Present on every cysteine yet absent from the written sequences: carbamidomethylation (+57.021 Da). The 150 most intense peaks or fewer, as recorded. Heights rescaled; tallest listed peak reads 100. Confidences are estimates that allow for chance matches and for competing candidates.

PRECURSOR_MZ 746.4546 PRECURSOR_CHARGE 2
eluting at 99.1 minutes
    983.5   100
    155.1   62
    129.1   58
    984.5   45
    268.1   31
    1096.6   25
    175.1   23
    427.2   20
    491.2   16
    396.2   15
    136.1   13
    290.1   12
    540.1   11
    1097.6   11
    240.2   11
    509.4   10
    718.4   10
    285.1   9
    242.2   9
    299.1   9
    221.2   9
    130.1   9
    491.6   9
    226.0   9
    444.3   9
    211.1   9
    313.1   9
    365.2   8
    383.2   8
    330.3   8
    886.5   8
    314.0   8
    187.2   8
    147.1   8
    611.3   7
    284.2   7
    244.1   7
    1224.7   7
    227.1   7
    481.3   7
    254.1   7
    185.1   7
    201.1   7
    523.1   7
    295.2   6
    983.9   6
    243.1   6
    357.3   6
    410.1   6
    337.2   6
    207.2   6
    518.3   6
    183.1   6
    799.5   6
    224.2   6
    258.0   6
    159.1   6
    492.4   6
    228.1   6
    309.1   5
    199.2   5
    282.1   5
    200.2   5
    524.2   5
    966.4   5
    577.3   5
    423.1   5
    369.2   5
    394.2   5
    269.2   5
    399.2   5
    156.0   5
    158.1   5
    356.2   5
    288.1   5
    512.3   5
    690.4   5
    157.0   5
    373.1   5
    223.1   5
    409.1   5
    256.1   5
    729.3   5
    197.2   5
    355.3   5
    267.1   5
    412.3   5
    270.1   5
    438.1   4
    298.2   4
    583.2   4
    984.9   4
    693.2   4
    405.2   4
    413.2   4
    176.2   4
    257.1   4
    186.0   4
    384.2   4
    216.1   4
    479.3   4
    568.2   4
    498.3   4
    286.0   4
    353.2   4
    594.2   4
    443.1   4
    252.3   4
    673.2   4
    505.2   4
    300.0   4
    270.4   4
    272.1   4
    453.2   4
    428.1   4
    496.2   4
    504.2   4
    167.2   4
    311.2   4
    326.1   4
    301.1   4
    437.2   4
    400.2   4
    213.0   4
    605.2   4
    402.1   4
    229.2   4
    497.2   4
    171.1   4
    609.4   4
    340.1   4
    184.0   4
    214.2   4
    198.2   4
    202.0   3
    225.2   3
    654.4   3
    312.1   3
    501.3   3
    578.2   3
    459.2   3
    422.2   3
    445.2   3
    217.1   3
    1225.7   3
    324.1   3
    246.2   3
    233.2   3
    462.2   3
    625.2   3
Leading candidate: PGLKLPSQNIAVVR
ID confidence: very strong
Chemical formula: C67H118N20O18
Mass error: +0.9 ppm
Intensity explained: 33%
Bonds covered: 8 of 13
Source protein: Phosphate-binding protein PstS (pstS, P0AG82)
Protein positions: 146-159
Taxon: Escherichia coli
Order taken from the database: P1-G2, Q8-I10, A11-V13
Marked peaks:
- 983.5: y9
- 155.1: b2
- 268.1: b3
- 1096.6: y10
- 175.1: y1
- 427.2: y4-NH3
- 491.2: b5-H2O
- 396.2: b4
- 1097.6: y10 isotope
- 240.2: a3
- 509.4: b5
- 444.3: y4
- 886.5: y8
- 1224.7: y11
- 481.3: a5
- 799.5: y7
- 356.2: y3-NH3
- 256.1: y2-H2O
- 428.1: y4-NH3 isotope
- 654.4: y6-NH3
- 445.2: y4 isotope
- 1225.7: y11 isotope

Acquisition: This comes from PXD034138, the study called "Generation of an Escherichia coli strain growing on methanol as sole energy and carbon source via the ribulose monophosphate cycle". Taxon: Escherichia coli. Recorded for this sample: material: cells. enzyme=trypsin. The peptides were measured on Orbitrap Fusion Lumos. The fragment scans are low resolution (about ±0.5 m/z).